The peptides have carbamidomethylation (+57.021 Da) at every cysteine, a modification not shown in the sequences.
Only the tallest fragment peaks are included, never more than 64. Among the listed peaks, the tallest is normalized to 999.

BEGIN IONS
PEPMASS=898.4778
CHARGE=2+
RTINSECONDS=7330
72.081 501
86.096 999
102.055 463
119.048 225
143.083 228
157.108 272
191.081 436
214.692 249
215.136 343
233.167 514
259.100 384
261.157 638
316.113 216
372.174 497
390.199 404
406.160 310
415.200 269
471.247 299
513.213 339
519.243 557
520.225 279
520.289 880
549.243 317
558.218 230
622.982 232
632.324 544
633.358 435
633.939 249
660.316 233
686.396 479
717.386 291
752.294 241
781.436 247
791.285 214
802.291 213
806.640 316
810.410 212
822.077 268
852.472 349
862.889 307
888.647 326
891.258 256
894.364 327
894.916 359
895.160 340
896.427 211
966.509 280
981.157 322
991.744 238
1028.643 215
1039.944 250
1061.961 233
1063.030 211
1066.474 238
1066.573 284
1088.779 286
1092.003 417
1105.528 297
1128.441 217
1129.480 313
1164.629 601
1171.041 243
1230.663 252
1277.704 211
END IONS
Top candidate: FIEEIVVDAFLPTFR, 90%
Formula: C87H130N18O23; Error: -8.1 ppm; Explained intensity: 36%; Bonds covered: 7 of 14; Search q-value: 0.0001
Assigned peaks: 520.29 y4 | 633.36 y5 | 966.51 y8 | 1164.63 y10 | 1277.70 y11 | 261.16 b2 | 390.20 b3 | 519.24 b4 | 632.32 b5 | 157.11 y1-18 | 233.17 a2 | 372.17 internal IEE | 72.08 immonium V | 86.10 immonium L/I | 102.06 immonium E

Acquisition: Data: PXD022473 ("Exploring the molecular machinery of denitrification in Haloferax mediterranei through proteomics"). The sample was taken from Haloferax mediterranei ATCC 33500. Recorded for this sample: strain: R-4 (ATCC 33500); material: membrane fraction (detergent micelles); genotype: wild type; treatment: anaerobic with 50 mM nitrate (denitrifying); time: 6 days anaerobic incubation; medium: 20% salt water with 0.5% yeast extract; extract: Triton X-100 solubilised membrane proteins; method: reversed-phase peptide LC, positive ESI QTOF, Auto MS/MS. Digested with trypsin. Spectra were acquired by CID fragmentation.